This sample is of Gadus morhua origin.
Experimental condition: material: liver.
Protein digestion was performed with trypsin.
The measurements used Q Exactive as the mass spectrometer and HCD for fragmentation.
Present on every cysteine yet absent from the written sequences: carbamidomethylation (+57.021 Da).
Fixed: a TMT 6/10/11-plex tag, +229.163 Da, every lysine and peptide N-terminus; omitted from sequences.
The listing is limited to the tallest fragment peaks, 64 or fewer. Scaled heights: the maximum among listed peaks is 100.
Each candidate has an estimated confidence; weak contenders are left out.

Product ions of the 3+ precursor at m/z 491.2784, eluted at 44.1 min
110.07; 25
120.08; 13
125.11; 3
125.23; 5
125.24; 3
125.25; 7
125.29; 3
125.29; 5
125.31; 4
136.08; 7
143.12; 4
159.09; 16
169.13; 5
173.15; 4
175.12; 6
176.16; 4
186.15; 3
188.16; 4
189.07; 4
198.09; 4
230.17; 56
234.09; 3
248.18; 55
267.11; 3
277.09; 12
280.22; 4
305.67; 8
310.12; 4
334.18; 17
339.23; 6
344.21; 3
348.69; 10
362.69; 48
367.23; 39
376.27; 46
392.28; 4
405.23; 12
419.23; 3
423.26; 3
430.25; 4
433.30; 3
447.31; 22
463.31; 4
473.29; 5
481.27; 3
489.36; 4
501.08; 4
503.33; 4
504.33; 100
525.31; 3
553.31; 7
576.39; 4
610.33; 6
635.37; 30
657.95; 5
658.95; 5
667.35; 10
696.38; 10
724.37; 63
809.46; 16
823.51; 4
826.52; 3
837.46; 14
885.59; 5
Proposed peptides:
1) HWGGGLMGAK (99%)
PTMs: only the fixed ones
Error: -2.6 ppm
Intensity explained: 68%
Bonds covered: 9 of 9
Organism: Gadus morhua
Matched peaks:
110.07; 25 = imm(H)
120.08; 13 = ?
125.11; 3 = ?
125.23; 5 = ?
125.24; 3 = ?
125.25; 7 = ?
125.29; 3 = ?
125.29; 5 = ?
125.31; 4 = ?
136.08; 7 = ?
143.12; 4 = ?
159.09; 16 = imm(W)
169.13; 5 = ?
173.15; 4 = ?
175.12; 6 = ?
176.16; 4 = ?
186.15; 3 = ?
188.16; 4 = ?
189.07; 4 = internal-MG
198.09; 4 = ?
230.17; 56 = cleaved tag
234.09; 3 = ?
248.18; 55 = ?
267.11; 3 = ?
277.09; 12 = ?
280.22; 4 = ?
305.67; 8 = b3(2+)
310.12; 4 = ?
334.18; 17 = b4(2+)
339.23; 6 = a1
344.21; 3 = ?
348.69; 10 = ?
362.69; 48 = b5(2+)
367.23; 39 = b1
376.27; 46 = y1
392.28; 4 = ?
405.23; 12 = ?
419.23; 3 = b6(2+)
423.26; 3 = ?
430.25; 4 = ?
433.30; 3 = ?
447.31; 22 = y2
463.31; 4 = ?
473.29; 5 = ?
481.27; 3 = ?
489.36; 4 = ?
501.08; 4 = ?
503.33; 4 = ?
504.33; 100 = y3
525.31; 3 = a2
553.31; 7 = b2
576.39; 4 = ?
610.33; 6 = b3
635.37; 30 = y4
657.95; 5 = ?
658.95; 5 = ?
667.35; 10 = b4
696.38; 10 = a5
724.37; 63 = b5
809.46; 16 = a6
823.51; 4 = ?
826.52; 3 = ?
837.46; 14 = b6
885.59; 5 = ?